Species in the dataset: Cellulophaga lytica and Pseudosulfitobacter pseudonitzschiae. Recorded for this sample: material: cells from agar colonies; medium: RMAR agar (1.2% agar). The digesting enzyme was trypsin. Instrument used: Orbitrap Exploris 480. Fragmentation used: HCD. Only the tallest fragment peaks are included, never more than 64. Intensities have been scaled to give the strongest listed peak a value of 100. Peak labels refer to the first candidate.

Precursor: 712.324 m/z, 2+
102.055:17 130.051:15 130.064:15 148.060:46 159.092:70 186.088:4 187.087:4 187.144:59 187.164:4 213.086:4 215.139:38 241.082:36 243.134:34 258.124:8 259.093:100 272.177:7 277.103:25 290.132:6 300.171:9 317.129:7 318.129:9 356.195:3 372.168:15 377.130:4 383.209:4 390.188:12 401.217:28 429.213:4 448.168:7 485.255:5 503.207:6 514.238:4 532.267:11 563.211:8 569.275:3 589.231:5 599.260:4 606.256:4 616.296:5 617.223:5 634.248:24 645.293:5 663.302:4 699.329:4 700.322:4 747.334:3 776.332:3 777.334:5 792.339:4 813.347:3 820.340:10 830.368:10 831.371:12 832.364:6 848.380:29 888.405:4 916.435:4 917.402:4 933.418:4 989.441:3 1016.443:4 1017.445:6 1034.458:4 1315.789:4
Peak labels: 259.09 (y2-H2O), 159.09 (Imm-W), 187.14 (a2), 148.06 (y1), 215.14 (b2), 243.13 (internal-LE), 848.38 (b7), 401.22 (b3), 277.10 (y2), 102.06 (Imm-E), 372.17 (internal-NAW), 130.05 (y1-H2O), 390.19 (y3), 830.37 (b7-H2O), 318.13 (internal-WM), 300.17 (internal-IW), 258.12 (internal-AW), 563.21 (internal-WMMN), 448.17 (internal-MMNA), 272.18 (internal-IW-CO), 317.13 (internal-MNA), 290.13 (internal-WM-CO), 503.21 (internal-MNAW), 777.33 (b6), 485.26 (internal-NAWL), 645.29 (b5-H2O), 383.21 (b3-H2O), 663.30 (b5), 1016.44 (b8-H2O), 1034.46 (b8), 186.09 (internal-NA), 429.21 (internal-WLE), 377.13 (internal-MMN)
Suggested sequence: TIWMMNAWLEE (0.99)
Modified residues: none | Monoisotopic mass: 1422.6312 Da | Explained intensity: 74% | Bond coverage: 8 of 10 | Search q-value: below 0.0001 | Taxon: Cellulophaga lytica